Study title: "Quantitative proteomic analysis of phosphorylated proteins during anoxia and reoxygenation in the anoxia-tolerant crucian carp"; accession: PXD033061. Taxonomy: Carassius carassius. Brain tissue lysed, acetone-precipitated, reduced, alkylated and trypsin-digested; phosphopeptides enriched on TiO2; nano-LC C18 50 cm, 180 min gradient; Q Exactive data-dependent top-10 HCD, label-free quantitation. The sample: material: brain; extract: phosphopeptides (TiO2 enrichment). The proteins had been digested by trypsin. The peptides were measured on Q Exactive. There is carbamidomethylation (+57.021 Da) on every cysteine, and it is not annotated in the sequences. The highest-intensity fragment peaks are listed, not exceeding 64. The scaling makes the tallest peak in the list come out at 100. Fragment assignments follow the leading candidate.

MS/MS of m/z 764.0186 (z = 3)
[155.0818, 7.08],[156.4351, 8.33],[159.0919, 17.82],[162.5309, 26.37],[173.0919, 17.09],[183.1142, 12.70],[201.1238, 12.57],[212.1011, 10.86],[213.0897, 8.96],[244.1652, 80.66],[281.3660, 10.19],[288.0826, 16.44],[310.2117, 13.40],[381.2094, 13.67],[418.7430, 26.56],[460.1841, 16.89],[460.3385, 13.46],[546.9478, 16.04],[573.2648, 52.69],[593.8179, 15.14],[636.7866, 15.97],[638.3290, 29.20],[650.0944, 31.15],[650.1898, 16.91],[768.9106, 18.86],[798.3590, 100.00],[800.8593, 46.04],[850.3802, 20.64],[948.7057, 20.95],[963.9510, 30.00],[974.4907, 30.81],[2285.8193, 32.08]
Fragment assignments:
381.2094 → y3
638.3290 → y5
798.3590 → y6
800.8593 → y13²⁺
850.3802 → y14²⁺
963.9510 → y16²⁺
460.1841 → b4-H2O
573.2648 → b5-H2O
173.0919 → a2
159.0919 → W immonium
Top candidate: EAYNLVRDDTSDICWASFK (high)
PTMs: only the fixed ones | Elemental formula: C100H148N26O34S | Calculated monoisotopic mass: 2289.0372 Da | Matched intensity: 44% | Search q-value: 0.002 | Observed mass: 2289.034 Da | Residues the ladder does not order: E1-Y3, N4-L5, R7-I13, W15-A16, S17-K19